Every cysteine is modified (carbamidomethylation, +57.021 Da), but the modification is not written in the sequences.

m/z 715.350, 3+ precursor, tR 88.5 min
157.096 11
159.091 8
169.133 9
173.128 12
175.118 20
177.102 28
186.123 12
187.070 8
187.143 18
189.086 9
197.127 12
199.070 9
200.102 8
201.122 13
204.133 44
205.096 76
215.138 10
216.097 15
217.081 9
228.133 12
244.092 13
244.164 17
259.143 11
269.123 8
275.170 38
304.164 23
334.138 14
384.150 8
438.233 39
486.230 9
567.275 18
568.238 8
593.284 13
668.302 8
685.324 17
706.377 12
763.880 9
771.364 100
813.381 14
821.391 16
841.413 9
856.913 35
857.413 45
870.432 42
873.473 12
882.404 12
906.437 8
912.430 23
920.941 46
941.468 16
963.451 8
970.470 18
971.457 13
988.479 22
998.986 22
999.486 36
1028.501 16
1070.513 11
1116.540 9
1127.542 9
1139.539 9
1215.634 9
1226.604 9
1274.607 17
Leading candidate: FGVQADRVDQSAVGFEYAGK
P(correct): 99%
Monoisotopic mass: 2143.0334 Da
Explained intensity: 73%
Order not shown by the fragments: R7-D9, G14-F15, G19-K20
Assignments:
- GV internal, 157.096
- a(2)+, 177.102
- y(2)-H2O+, 186.123
- AD internal, 187.070
- QA internal, 200.102
- y(2)+, 204.133
- b(2)+, 205.096
- QS internal, 216.097
- VQ internal, 228.133
- DQ internal, 244.092
- y(3)+, 275.170
- b(3)+, 304.164
- GFE internal, 334.138
- y(4)+, 438.233
- b(5)-NH3+, 486.230
- y(5)+, 567.275
- b(11)-H2O++, 593.284
- y(14)++, 763.880
- y(7)+, 771.364
- y(15)++, 821.391
- y(16)++, 856.913
- y(16)++ 13C, 857.413
- y(8)+, 870.432
- y(17)-NH3++, 912.430
- y(17)++, 920.941
- y(9)+, 941.468
- y(18)++, 970.470
- b(9)-NH3+, 971.457
- b(9)+, 988.479
- y(19)++, 998.986
- y(19)++ 13C, 999.486
- y(10)+, 1028.501
- b(10)+, 1116.540
- y(11)-NH3+, 1139.539
- b(12)+, 1274.607

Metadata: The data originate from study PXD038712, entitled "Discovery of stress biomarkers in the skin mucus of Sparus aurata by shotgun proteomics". The sample derives from Sparus aurata. Recorded for this sample: material: skin mucus; treatment: hypoxia. The sample was digested using trypsin. The measurements were made on Q Exactive.